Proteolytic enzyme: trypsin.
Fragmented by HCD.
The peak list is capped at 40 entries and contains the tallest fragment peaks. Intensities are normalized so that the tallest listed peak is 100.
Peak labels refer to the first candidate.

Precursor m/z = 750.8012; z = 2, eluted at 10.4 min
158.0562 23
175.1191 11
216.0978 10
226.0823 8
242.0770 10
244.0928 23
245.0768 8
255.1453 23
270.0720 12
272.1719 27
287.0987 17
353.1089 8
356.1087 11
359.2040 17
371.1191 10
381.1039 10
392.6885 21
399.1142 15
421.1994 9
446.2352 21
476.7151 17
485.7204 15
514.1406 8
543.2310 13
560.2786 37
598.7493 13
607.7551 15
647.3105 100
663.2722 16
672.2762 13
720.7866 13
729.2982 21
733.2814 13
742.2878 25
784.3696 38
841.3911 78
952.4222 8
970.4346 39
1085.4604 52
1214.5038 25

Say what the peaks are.
| m/z | ion |
|---|---|
| 175.1191 | y1 +R |
| 272.1719 | y2 +P |
| 359.2040 | y3 +S |
| 446.2352 | y4 +S |
| 560.2786 | y5 +N |
| 647.3105 | y6 +S |
| 784.3696 | y7 +H |
| 392.6885 | y7++ |
| 841.3911 | y8 +G |
| 421.1994 | y8++ |
| 970.4346 | y9 +E |
| 485.7204 | y9++ |
| 1085.4604 | y10 +D |
| 543.2310 | y10++ |
| 1214.5038 | y11 +E |
| 607.7551 | y11++ |
| 672.2762 | y12++ +E |
| 158.0562 | b1 +[Carbamyl]-N |
| 287.0987 | b2 +E |
| 255.1453 | y2-NH3 |
| 952.4222 | y9-H2O |
| 476.7151 | y9-H2O++ |
| 598.7493 | y11-H2O++ |
| 663.2722 | y12-H2O++ |
| 270.0720 | b2-NH3 |
| 399.1142 | b3-NH3 |
| 514.1406 | b4-NH3 |
| 742.2878 | precursor-NH3++ |
| 245.0768 | internal ED |

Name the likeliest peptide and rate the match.
[Carbamyl]-NEEDEGHSNSSPR [high]

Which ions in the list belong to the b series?
b1 and b2.

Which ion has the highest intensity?
Peak at m/z 647.3105, assigned y6: the last 6 residues (SNSSPR), charge 1+.